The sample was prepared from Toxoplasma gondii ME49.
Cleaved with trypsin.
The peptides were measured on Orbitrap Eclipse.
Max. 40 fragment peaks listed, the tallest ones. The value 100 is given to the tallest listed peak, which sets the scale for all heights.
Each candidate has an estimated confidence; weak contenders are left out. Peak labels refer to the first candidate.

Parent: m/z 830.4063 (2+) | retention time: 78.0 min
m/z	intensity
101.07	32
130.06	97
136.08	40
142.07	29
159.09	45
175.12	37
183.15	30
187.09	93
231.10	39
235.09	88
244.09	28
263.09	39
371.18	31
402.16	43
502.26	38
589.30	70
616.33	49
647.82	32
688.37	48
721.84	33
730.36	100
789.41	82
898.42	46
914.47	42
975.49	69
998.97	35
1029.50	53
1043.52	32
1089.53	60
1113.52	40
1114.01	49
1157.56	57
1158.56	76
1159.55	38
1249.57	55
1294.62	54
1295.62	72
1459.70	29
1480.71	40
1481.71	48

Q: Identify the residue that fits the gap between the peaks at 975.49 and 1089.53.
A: With a residue mass of 114.04, asparagine (N) matches the gap of 114.04.

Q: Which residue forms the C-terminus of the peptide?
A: Residue: arginine (R).

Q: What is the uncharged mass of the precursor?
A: From (m/z − 1.00728) × 2 we get 1658.798 Da.

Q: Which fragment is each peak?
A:
y_1	175.12
y_4	502.26
y_5	589.30
y_6	688.37
y_7	789.41
y_8	975.49
y_9	1089.53
y_10	1249.57
y_12	1459.70
y_12^2	730.36
b_10	1158.56
y_12-NH3^2	721.84
int. PLC[Carbamidomethyl]	371.18
immonium W	159.09

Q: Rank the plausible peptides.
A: SLPLC[Carbamidomethyl]NWTVSPETR
Conf.: 90%
Probably mixed in: MMTEEAWQWHQDYYQATIR [z=3] - b_2 263.09, y_8 1029.50, y_9 1157.56, y_10 1294.62, y_11 1480.71